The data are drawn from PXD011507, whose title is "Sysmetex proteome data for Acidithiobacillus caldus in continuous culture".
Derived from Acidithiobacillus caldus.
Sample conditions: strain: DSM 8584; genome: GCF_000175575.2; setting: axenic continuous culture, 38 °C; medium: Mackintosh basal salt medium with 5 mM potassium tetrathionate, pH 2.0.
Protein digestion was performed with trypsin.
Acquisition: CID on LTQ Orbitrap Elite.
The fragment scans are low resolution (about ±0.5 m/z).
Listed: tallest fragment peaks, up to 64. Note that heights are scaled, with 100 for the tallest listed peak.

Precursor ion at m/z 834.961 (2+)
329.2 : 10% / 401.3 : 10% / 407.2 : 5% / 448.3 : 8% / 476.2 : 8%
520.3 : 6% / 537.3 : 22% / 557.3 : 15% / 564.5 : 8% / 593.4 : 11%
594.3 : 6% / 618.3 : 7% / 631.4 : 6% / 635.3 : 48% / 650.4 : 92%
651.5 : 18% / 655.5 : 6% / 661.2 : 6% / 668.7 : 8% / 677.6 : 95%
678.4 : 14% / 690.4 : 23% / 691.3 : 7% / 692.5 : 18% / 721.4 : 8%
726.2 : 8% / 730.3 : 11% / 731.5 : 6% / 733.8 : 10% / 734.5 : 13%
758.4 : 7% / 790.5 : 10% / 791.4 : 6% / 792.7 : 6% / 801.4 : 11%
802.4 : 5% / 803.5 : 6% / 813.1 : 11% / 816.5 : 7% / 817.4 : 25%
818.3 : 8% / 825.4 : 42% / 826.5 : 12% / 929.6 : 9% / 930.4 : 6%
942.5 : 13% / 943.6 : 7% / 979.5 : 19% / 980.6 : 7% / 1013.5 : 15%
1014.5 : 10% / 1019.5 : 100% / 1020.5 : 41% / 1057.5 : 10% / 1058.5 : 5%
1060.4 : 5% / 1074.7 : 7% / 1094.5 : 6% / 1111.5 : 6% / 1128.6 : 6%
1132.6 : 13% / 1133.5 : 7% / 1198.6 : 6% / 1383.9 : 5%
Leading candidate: SLARFDLTDIPPAPR (99%)
Molecular formula: C75H121N21O22
Intensity explained: 39%
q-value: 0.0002
Order not shown by the fragments: S1-F5, T8-D9, P11-R15
Assigned peaks:
* 1019.5 = b9
* 650.4 = y6
* 1020.5 = b9 isotope
* 690.4 = b6
* 537.3 = y5
* 979.5 = y9
* 651.5 = y6 isotope
* 557.3 = b5-H2O
* 1132.6 = b10
* 980.6 = y9 isotope
* 1133.5 = b10 isotope
* 691.3 = b6 isotope
* 520.3 = y5-NH3
* 803.5 = b7
* 1094.5 = y10